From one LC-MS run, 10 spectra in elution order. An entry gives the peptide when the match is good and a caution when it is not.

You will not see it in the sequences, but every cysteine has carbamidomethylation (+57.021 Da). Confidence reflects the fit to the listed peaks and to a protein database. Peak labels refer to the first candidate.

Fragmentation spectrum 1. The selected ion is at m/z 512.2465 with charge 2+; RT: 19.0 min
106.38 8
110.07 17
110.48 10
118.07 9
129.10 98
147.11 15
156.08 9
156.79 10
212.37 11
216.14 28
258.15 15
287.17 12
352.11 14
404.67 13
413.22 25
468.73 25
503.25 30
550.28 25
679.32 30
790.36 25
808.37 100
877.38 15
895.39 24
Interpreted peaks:
  147.11 y1 +K
  413.22 y3 +HE
  550.28 y4 +H
  679.32 y5 +E
  808.37 y6 +E
  468.73 y7 2+ +K
  216.14 b2 +SK
  877.38 b7
  129.10 y1-H2O
  258.15 y2-H2O
  790.36 y6-H2O
  503.25 precursor-H2O 2+
  110.07 immonium H
ID: SKEEHHEK
Probability: 99%
Protein match: Small ribosomal subunit protein bS1m (MRPS28, Q9Y2Q9)
Position in protein: 180-187
Order not shown by the fragments: H6-E7

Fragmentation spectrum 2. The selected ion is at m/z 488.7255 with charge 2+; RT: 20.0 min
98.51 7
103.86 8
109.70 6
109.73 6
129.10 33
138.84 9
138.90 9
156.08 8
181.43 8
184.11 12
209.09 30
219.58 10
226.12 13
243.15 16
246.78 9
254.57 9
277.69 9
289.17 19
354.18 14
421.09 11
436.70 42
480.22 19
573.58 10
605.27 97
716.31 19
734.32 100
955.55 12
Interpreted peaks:
  289.17 y3 +GGR
  605.27 y7
  734.32 y8 +E
  243.15 b2 +NK
  226.12 b2-NH3
  354.18 b3-H2O
  480.22 precursor-NH3 2+
ID: NKEGSGDGGR
Probability: 90%
Protein match: Threonine--tRNA ligase 1, cytoplasmic (TARS1, P26639)
Position in protein: 35-44
Order not shown by the fragments: N1-K2, G4-D7, G8-R10

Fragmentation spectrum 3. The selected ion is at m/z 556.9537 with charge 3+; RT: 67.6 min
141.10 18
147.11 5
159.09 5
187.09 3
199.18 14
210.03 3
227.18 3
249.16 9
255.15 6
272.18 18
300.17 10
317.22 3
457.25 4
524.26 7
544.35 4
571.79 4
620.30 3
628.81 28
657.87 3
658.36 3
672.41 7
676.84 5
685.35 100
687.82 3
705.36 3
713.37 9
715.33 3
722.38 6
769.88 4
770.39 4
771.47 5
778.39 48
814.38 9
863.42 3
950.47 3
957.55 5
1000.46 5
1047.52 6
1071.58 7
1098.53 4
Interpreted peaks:
  272.18 y2 +PR
  457.25 y4 +GQ
  571.79 y10 2+
  628.81 y11 2+ +N
  685.35 y12 2+ +L
  778.39 y13 2+ +W
  300.17 b2 +IW
  255.15 y2-NH3
  620.30 y11-NH3 2+
  676.84 y12-NH3 2+
  769.88 y13-NH3 2+
  159.09 immonium W
ID: IWLNGREEDVGQPR
Probability: 90%
Protein match: Diphosphomevalonate decarboxylase (MVD, P53602)
Position in protein: 65-78
Order not shown by the fragments: G5-V10, G11-Q12, P13-R14

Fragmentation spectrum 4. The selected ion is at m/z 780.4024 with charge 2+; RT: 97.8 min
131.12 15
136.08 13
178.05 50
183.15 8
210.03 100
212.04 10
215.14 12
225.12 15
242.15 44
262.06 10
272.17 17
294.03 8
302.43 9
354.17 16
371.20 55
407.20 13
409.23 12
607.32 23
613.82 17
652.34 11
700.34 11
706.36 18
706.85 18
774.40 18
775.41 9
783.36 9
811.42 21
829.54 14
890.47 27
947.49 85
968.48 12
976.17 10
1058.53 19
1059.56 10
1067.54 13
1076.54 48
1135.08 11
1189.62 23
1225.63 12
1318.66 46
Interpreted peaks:
  407.20 y3 +MEK
  607.32 y5 +SI
  890.47 y8 +PSV
  947.49 y9 +G
  1076.54 y10 +E
  1189.62 y11 +I
  1318.66 y12 +E
  242.15 b2 +LQ
  371.20 b3 +E
  775.41 y7-H2O
  1058.53 y10-H2O
  225.12 b2-NH3
  354.17 b3-NH3
ID: LQEIEGPSVSIMEK
Probability: 99%
Protein match: Collagen alpha-1(XIV) chain (COL14A1, Q05707)
Position in protein: 991-1004
Order not shown by the fragments: L1-Q2, P7-V9, S10-I11, M12-K14

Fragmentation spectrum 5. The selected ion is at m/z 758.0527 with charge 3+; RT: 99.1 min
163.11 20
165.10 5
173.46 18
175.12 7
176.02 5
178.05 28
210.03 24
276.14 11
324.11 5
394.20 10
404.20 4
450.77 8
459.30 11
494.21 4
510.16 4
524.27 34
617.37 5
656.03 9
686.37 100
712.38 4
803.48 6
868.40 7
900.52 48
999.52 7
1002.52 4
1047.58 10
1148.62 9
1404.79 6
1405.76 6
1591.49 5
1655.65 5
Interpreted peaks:
  459.30 y4
  617.37 y6 +SA
  803.48 y8 +SV
  900.52 y9 +P
  450.77 y9 2+
  1047.58 y10 +F
  1148.62 y11 +T
  276.14 b2 +FQ
  868.40 b7
  494.21 internal YCVA
ID: FQYCVAVGAQTFPSVSAPSKK
Probability: 90%
Protein match: Double-stranded RNA-specific adenosine deaminase (ADAR, P55265)
Position in protein: 646-666
Order not shown by the fragments: F1-Q2, Y3-V7, G8-Q10, S14-V15, S16-A17, P18-K21

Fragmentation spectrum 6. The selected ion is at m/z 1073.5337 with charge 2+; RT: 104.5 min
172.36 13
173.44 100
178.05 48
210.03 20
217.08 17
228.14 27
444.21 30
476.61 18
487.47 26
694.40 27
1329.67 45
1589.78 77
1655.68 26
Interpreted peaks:
  1589.78 y15
  217.08 b2 +SE
  444.21 b4 +LN
ID: SELNLAMANHDIPPDAVPNK
Probability: 60%

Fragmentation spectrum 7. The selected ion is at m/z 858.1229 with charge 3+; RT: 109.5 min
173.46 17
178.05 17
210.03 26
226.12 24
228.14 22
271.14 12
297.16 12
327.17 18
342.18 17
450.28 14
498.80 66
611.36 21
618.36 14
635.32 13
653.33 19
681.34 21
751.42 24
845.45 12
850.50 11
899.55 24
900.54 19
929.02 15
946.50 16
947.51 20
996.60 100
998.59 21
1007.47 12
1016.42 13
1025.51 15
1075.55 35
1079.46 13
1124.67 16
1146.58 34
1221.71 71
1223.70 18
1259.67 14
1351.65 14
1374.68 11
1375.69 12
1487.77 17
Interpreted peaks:
  618.36 y6
  899.55 y9 +PLA
  450.28 y9 2+
  996.60 y10 +P
  498.80 y10 2+
  1124.67 y12 +GA
  1221.71 y13 +P
  611.36 y13 2+
  271.14 b4
  342.18 b5 +A
  1025.51 b13
  1351.65 b17
  929.02 y21-NH3 2+
  681.34 b9-H2O
  1487.77 b19-H2O
  226.12 internal QP
  297.16 internal APAG
  327.17 internal PGTA
ID: GAAAAATGQPGTAPAGTPGAPPLAGMAIVK
Probability: 90%
Protein match: Transcription intermediary factor 1-beta (TRIM28, Q13263)
Position in protein: 525-554
Order not shown by the fragments: G1-A4, A6-A13, P14-T17, G19-A20, P22-A24, G25-K30
Apparently also in the isolation window: VQLDLAETDLSQGVAR, charge 2, m/z 857.95; its peaks: b2 228.14, y8 845.45, y9 946.50, y10 1075.55, y11 1146.58, y12 1259.67

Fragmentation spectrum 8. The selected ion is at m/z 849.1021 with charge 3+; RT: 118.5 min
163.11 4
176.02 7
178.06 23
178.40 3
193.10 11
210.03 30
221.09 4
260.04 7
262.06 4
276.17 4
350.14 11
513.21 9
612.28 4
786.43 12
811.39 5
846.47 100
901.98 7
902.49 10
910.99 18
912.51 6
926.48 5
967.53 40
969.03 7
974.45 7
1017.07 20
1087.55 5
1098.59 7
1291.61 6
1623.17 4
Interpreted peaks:
  276.17 y2 +TR
  786.43 y6
  846.47 y15 2+
  910.99 y16 2+ +E
  967.53 y17 2+ +L
  1017.07 y18 2+ +V
  1098.59 y19 2+ +Y
  221.09 b2 +GY
  350.14 b3 +E
  513.21 b4 +Y
  612.28 b5 +V
  901.98 y16-H2O 2+
  902.49 y16-NH3 2+
  193.10 a2
ID: GYEYVLEPSPVSLPLDRPQETR
Probability: 90%
Protein match: RCC1-like G exchanging factor-like protein (RCC1L, Q96I51)
Position in protein: 154-175
Order not shown by the fragments: G1-Y2, P8-D16, R17-E20, T21-R22

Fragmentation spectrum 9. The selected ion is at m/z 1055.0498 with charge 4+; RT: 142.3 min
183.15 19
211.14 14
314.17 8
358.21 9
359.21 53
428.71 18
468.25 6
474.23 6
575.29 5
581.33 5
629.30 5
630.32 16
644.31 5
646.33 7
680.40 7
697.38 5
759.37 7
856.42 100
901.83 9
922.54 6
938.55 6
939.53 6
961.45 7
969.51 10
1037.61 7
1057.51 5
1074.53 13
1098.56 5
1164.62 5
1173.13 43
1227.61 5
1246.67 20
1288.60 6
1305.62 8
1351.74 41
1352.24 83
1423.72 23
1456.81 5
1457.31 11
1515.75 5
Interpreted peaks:
  359.21 y3 +PSR
  474.23 y4 +D
  630.32 y6 +GV
  759.37 y7 +E
  856.42 y8 +P
  428.71 y8 2+
  969.51 y9 +L
  1098.56 y10 +E
  1423.72 y13 +PVE
  1173.13 y21 2+
  1246.67 y22 2+ +F
  1351.74 y24 2+ +PI
  1456.81 y26 2+ +PL
  314.17 b3 +VDV
  575.29 b5 +FN
  646.33 b6 +A
  961.45 b9 +NSN
  1074.53 b10 +L
  1305.62 b13 +SSG
  1515.75 b15 +PL
  1164.62 y21-NH3 2+
  629.30 b6-NH3
  1057.51 b10-NH3
  1288.60 b13-NH3
  183.15 internal PL-CO
  211.14 internal PL
  358.21 internal PIF
  468.25 internal PLEQ
  581.33 internal PLEQL
  680.40 internal PLEQLV
  1352.24 y24 2+ M+1
  1457.31 y26 2+ M+1
ID: VDVFNANSNLSSGPLPIFPLEQLVNKPVEELPEGVDPSR
Probability: 90%
Protein match: Villin-1 (VIL1, P09327)
Position in protein: 750-788
Order not shown by the fragments: V1-V3, F4-N5, N7-N9, S11-G13, P14-L15, P16-I17, P19-K26, P27-E29, G34-V35, P37-R39

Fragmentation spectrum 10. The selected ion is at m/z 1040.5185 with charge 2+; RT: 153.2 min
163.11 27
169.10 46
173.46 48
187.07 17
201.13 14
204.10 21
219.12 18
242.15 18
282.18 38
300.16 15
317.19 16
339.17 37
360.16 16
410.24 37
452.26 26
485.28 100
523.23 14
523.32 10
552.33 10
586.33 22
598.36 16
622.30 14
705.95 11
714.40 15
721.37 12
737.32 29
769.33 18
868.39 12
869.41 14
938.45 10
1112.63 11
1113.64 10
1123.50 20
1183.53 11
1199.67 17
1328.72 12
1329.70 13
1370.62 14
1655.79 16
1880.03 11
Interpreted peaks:
  204.10 y2 +QG
  317.19 y3 +L
  485.28 y5 +PA
  598.36 y6 +L
  769.33 b6
  868.39 b7 +V
  1183.53 b10 +DSI
  187.07 y2-NH3
  300.16 y3-NH3
  219.12 a2
  282.18 internal LPA
  360.16 internal PDF
  410.24 internal PALQ
  622.30 internal PDFYV
  737.32 internal PDFYVD
ID: M(+15.99)VPDFYVDSIADLLPALQG
Probability: 90%
Protein match: Glycerol-3-phosphate phosphatase (PGP, A6NDG6)
Position in protein: 303-321
Order not shown by the fragments: M1-Y6, D8-I10, A11-L13, P15-A16, Q18-G19

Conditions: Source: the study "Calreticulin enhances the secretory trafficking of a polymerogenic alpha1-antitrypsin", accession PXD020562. Biological source: Homo sapiens. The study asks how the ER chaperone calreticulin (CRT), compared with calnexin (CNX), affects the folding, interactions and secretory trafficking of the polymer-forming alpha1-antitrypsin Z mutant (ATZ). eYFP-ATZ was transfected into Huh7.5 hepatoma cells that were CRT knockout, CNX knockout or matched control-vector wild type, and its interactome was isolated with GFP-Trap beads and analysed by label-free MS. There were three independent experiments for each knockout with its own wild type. Conditions of this sample: strain: Huh7.5; material: hepatoma cells; treatment: transfected with eYFP-ATZ; extract: GFP-Trap pull-down of eYFP-ATZ. The proteins underwent trypsin digestion. Fragmentation: HCD.